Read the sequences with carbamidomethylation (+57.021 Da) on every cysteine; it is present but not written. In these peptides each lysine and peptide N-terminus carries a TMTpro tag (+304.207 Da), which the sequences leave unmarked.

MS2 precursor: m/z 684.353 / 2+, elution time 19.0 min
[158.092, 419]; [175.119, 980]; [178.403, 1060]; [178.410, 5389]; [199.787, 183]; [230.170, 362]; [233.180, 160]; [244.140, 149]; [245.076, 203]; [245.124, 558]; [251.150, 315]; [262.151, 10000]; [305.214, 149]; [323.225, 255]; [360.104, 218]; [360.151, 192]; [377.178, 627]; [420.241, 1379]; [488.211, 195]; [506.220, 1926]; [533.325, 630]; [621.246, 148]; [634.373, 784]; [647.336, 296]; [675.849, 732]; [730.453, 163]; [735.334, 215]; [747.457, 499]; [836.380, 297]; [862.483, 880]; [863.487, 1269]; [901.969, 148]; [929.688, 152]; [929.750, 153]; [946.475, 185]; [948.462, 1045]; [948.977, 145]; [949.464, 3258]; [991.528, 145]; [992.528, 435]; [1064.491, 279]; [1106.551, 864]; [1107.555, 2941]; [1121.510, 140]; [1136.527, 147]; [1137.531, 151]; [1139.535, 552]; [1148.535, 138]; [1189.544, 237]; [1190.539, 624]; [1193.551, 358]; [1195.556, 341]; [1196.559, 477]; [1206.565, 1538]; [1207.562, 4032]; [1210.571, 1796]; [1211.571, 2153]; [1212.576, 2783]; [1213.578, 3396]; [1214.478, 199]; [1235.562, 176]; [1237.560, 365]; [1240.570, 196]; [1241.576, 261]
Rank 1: DLTLDEDSR (prob. 99%)
Molecular formula: C50[13C]7H95N13[15N]2O23
Theoretical neutral mass: 1366.6901 Da
Intensity explained: 36%
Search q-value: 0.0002
Protein's organism: Homo sapiens
Neutral mass: 1366.691 Da
Residues whose order the peaks leave open: none
Peak labels: {"y1-NH3": 158.092, "y1": 175.119, "y2-H2O": 244.140, "y2-NH3": 245.124, "y2": 262.151, "tag ion": 305.214, "internal-DED": 360.104, "y3-NH3": 360.151, "y3": 377.178, "b1": 420.241, "y4-H2O": 488.211, "y4": 506.220, "b2": 533.325, "y5": 621.246, "b3": 634.373, "b4": 747.457, "b5": 862.483, "y8": 948.462, "b6": 991.528, "b7": 1106.551}

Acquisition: organism=Homo sapiens. Experimental condition: strain: HCT116; material: cell lysate; extract: soluble fraction after 48-58 °C heat gradient; multiplexed treatments: water control, O-acetyl-ADP-ribose, ADP-ribose, nicotinamide, NAD, AMP (1 mM each). Enzymatic digestion was performed using trypsin. Precursors were fragmented using HCD; instrument: Orbitrap Fusion Lumos.